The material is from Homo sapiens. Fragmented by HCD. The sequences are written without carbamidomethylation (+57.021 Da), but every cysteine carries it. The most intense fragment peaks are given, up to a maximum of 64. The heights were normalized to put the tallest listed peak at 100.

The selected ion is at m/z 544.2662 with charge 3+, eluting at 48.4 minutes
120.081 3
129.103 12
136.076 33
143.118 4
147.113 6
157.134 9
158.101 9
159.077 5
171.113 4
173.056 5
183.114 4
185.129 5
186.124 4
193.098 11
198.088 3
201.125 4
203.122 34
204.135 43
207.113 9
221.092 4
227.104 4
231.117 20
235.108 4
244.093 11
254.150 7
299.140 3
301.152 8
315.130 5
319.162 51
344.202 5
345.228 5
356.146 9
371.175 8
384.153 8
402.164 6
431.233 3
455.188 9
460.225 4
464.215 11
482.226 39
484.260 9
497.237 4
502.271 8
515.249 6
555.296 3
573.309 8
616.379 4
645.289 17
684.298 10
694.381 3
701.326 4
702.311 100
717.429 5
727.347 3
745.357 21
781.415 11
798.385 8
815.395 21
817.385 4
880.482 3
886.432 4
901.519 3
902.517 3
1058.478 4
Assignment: MVLSAAGDALGYYN[Deamidated]GK, probability 0.99
PTMs: deamidation on N14; Chemical formula: C72H111N17O24S; Theoretical neutral mass: 1629.7709 Da; Cleavages seen: 13 of 15; Organism: Homo sapiens; Residues the ladder does not order: M1-V2, G7-D8
Explained peaks:
120.081 3 n/a
129.103 12 y1-H2O
136.076 33 imm(Y)
143.118 4 internal LG-CO
147.113 6 y1
157.134 9 internal AL-CO
158.101 9 n/a
159.077 5 internal SA
171.113 4 internal LG
173.056 5 internal GD
183.114 4 internal LS-H2O
185.129 5 internal AL
186.124 4 y2-H2O
193.098 11 internal GY-CO
198.088 3 n/a
201.125 4 internal LS
203.122 34 a2
204.135 43 y2
207.113 9 n/a
221.092 4 internal GY
227.104 4 n/a
231.117 20 b2
235.108 4 n/a
244.093 11 internal AGD
254.150 7 n/a
299.140 3 n/a
301.152 8 y3-H2O
315.130 5 internal AAGD
319.162 51 y3
344.202 5 b3
345.228 5 n/a
356.146 9 n/a
371.175 8 n/a
384.153 8 n/a
402.164 6 n/a
431.233 3 b4
455.188 9 n/a
460.225 4 n/a
464.215 11 y4-H2O
482.226 39 y4
484.260 9 b5-H2O
497.237 4 internal LGYY
502.271 8 b5
515.249 6 n/a
555.296 3 b6-H2O
573.309 8 b6
616.379 4 n/a
645.289 17 y5
684.298 10 n/a
694.381 3 n/a
701.326 4 n/a
702.311 100 y6
717.429 5 n/a
727.347 3 b8-H2O
745.357 21 b8
781.415 11 n/a
798.385 8 b9-H2O
815.395 21 y7
817.385 4 n/a
880.482 3 n/a
886.432 4 y8
901.519 3 n/a
902.517 3 n/a
1058.478 4 y10